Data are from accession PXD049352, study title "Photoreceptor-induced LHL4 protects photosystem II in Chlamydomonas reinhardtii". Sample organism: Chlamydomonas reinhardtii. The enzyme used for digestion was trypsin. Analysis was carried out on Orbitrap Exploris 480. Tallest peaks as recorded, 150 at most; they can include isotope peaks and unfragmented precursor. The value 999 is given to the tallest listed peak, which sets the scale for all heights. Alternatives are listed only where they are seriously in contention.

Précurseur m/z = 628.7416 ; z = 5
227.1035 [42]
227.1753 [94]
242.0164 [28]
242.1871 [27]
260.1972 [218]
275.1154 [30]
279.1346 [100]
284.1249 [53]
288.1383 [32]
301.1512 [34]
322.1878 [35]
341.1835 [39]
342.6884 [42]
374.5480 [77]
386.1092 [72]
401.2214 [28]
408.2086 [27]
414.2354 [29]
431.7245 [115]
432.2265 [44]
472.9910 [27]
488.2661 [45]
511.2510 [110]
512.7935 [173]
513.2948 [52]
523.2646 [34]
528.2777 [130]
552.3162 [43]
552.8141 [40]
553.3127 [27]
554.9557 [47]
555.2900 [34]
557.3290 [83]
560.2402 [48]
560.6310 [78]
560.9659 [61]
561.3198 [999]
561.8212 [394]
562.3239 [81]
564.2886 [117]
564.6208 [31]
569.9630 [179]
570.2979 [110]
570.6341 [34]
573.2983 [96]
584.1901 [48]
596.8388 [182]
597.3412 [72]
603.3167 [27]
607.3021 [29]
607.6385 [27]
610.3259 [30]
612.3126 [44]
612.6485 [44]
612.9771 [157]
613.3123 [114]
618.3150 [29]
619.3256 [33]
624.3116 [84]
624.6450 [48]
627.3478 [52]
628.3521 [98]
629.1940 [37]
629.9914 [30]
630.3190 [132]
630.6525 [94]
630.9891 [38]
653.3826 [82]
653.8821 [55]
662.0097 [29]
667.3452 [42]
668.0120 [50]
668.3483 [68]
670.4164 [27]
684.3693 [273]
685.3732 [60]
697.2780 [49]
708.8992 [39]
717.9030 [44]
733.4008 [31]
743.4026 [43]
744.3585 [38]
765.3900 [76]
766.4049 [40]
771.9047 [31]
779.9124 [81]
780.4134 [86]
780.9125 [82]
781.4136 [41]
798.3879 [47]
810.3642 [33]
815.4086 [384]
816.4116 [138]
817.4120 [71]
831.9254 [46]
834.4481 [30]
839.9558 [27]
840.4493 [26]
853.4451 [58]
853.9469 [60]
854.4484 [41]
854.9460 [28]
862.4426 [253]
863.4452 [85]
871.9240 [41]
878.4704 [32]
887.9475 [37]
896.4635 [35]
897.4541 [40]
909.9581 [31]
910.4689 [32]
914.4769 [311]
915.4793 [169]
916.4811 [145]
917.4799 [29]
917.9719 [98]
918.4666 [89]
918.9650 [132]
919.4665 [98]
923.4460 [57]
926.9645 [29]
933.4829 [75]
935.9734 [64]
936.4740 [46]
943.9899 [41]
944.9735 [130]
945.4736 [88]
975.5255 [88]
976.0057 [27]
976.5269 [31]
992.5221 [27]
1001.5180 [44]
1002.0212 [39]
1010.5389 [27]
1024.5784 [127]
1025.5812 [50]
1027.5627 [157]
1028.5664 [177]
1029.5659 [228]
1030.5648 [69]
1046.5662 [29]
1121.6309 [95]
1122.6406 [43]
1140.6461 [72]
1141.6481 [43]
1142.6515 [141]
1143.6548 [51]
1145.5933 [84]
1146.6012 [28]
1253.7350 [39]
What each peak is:
| m/z | ion |
|---|---|
| 227.1753 | internal-LI |
| 242.1871 | y2-H2O |
| 260.1972 | y2 |
| 284.1249 | b3-NH3 |
| 288.1383 | internal-VGM |
| 301.1512 | b3 |
| 342.6884 | b7^2 |
| 374.5480 | y10^3 |
| 401.2214 | internal-GMVL |
| 408.2086 | b8^2 |
| 414.2354 | b4 |
| 511.2510 | b5-NH3 |
| 512.7935 | y9^2 |
| 513.2948 | y9^2 isotope |
| 528.2777 | b5 |
| 552.3162 | y10-H2O^2 |
| 552.8141 | y10-H2O^2 isotope |
| 553.3127 | y10-H2O^2 2nd isotope |
| 557.3290 | y5 |
| 561.3198 | y10^2 |
| 561.8212 | y10^2 isotope |
| 562.3239 | y10^2 2nd isotope |
| 596.8388 | y11^2 |
| 597.3412 | y11^2 isotope |
| 610.3259 | b6-NH3 |
| 653.3826 | y12^2 |
| 653.8821 | y12^2 isotope |
| 684.3693 | b7 |
| 685.3732 | b7 isotope |
| 708.8992 | y13-H2O^2 |
| 717.9030 | y13^2 |
| 779.9124 | b15^2 |
| 780.4134 | b15^2 isotope |
| 780.9125 | b15^2 2nd isotope |
| 781.4136 | b15^2 3rd isotope |
| 798.3879 | b8-NH3 |
| 815.4086 | b8 |
| 816.4116 | b8 isotope |
| 817.4120 | b8 2nd isotope |
| 853.4451 | b16^2 |
| 853.9469 | b16^2 isotope |
| 854.4484 | b16^2 2nd isotope |
| 854.9460 | b16^2 3rd isotope |
| 896.4635 | b9-H2O |
| 897.4541 | b9-NH3 |
| 914.4769 | b9 |
| 915.4793 | b9 isotope |
| 916.4811 | b9 2nd isotope |
| 917.4799 | b9 3rd isotope |
| 917.9719 | b17^2 |
| 918.4666 | b17^2 isotope |
| 918.9650 | b17^2 2nd isotope |
| 919.4665 | b17^2 3rd isotope |
| 943.9899 | y17^2 |
| 1001.5180 | b19-NH3^2 |
| 1002.0212 | b19-NH3^2 isotope |
| 1010.5389 | b10-NH3 |
| 1024.5784 | y9 |
| 1025.5812 | y9 isotope |
| 1027.5627 | b10 |
| 1028.5664 | b10 isotope |
| 1029.5659 | b10 2nd isotope |
| 1030.5648 | b10 3rd isotope |
| 1121.6309 | y10 |
| 1122.6406 | y10 isotope |
| 1140.6461 | b11 |
| 1141.6481 | b11 isotope |
| 1253.7350 | b12 |
Likeliest peptide: KGDLNVGMVLILPEGFELAPPDRVPAEIK + a sodium ion in place of a proton (+21.982 Da) (site open)
How sure: probable, 90%
Species: Chlamydomonas reinhardtii; Neutral mass: 3138.672 Da